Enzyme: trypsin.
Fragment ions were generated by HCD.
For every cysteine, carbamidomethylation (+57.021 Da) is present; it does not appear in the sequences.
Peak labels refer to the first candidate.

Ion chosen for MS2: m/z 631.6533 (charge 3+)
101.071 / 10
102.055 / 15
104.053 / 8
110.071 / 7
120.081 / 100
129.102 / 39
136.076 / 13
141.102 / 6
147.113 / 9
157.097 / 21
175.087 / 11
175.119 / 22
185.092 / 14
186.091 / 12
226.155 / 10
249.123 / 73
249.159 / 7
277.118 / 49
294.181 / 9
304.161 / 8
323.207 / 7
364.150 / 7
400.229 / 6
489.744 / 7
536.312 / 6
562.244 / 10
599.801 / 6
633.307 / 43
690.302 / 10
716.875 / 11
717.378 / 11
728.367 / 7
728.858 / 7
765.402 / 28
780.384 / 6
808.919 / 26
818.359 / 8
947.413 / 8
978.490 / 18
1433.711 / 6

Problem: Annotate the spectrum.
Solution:
147.113: y1 +K
294.181: y2 +F
780.384: y6
978.490: y8 +PT
489.744: y8++
716.875: y12++
765.402: y13++ +P
808.919: y14++ +S
277.118: b2 +FE
364.150: b3 +S
129.102: y1-H2O
249.123: a2
157.097: int SP-CO
185.092: int SP
226.155: int PK
323.207: int PPK
101.071: imm(Q)
102.055: imm(E)
120.081: imm(F)
717.378: y12++ 13C

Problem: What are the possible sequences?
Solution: FESPPKTQPTEDNKFK
How sure: 99%

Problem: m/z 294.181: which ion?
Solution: Ion: y2. m/z: 294.181. Corresponds to the last 2 residues (FK), charge 1+.

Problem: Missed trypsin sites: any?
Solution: 2 missed: after K6 and K14.

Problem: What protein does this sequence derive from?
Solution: DNA (cytosine-5)-methyltransferase 1 (DNMT1, P26358), residues 876 to 891.

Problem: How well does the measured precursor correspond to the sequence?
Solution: The error is +3.4 ppm relative to the theoretical m/z of 631.6511.